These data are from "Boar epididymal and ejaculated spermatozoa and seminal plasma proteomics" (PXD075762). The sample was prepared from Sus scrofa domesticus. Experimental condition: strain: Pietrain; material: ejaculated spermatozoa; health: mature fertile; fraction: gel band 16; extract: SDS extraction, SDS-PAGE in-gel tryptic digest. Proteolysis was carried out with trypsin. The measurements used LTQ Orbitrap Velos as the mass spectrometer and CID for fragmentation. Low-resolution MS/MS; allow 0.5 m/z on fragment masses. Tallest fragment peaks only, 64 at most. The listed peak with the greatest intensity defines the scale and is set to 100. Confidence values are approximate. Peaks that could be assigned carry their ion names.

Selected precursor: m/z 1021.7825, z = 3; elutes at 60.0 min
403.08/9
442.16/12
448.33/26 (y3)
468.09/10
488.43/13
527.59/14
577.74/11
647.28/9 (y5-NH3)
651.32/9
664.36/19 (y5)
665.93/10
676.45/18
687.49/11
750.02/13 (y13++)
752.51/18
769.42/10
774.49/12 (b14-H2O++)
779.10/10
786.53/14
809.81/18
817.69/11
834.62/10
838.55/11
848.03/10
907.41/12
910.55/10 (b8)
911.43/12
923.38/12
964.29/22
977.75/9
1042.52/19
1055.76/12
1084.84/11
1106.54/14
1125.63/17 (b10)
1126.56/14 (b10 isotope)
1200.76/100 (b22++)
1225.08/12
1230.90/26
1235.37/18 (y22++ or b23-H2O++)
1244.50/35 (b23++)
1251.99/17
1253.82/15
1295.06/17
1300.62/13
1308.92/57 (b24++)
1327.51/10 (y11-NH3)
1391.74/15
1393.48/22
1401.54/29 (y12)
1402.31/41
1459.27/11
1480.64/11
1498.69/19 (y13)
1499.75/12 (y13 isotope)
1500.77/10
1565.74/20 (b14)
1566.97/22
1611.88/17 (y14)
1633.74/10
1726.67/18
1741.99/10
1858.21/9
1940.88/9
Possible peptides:
* YKDSTSLDQSPTEIPGHEDDALSEWNE, fairly high, 90%
Formula: C130H191N33O53
Mass error: -0.3 ppm
Backbone bonds with an ion: 8 of 26
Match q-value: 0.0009
Source protein: Sperm acrosome membrane-associated protein 1 (SPACA1, D5K8A9)
Residues: 269-295
Taxon: Sus scrofa
Precursor neutral mass: 3062.326 Da
Order taken from the database: Y1-D8, Q9-S10, P11-E13, G16-L22, W25-E27